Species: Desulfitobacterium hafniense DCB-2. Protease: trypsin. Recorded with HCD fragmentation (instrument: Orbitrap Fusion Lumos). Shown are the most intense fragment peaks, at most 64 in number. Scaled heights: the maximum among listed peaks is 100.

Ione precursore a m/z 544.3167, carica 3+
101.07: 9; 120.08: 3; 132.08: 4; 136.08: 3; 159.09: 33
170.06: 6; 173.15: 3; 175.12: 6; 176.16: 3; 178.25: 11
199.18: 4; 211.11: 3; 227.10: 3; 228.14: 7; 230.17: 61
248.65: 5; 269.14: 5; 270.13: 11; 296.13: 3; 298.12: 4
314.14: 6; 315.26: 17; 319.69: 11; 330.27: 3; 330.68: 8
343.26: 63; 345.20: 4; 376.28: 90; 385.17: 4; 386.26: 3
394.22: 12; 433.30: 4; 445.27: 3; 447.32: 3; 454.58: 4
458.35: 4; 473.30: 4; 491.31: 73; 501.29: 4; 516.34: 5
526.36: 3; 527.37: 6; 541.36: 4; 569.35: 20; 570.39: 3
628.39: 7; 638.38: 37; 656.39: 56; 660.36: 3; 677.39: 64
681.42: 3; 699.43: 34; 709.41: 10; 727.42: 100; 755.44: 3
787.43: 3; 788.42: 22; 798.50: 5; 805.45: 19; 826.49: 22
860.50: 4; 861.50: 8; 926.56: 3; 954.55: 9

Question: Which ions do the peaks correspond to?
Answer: y(1) at 376.28 | y(2) at 491.31 | y(3) at 677.39 | y(4) at 805.45 | b(1) at 343.26 | b(3) at 569.35 | b(4) at 656.39 | b(5) at 727.42 | b(6) at 826.49 | b(7) at 954.55 | y(2)-H2O at 473.30 | y(3)-NH3 at 660.36 | y(3)-NH3 2+ at 330.68 | y(4)-H2O at 787.43 | y(4)-NH3 at 788.42 | y(4)-H2O 2+ at 394.22 | b(4)-H2O at 638.38 | b(5)-H2O at 709.41 | a(1) at 315.26 | a(3) at 541.36 | a(4) at 628.39 | a(5) at 699.43 | a(6) at 798.50 | a(7) at 926.56 | internal PE at 227.10 | internal VQ at 228.14 | internal PES-H2O at 296.13 | internal PES at 314.14 | internal PESA at 385.17 | immonium Q at 101.07 | immonium W at 159.09 | whole tag at 230.17

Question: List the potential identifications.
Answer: (tmt)-LPESAVQWDK(tmt), almost certain, 99%

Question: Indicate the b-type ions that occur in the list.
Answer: b1, b3, b4, b5, b6 and b7.

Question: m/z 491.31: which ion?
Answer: The identity of the m/z 491.31 peak is y(2): the last 2 residues (DK), charge 1+.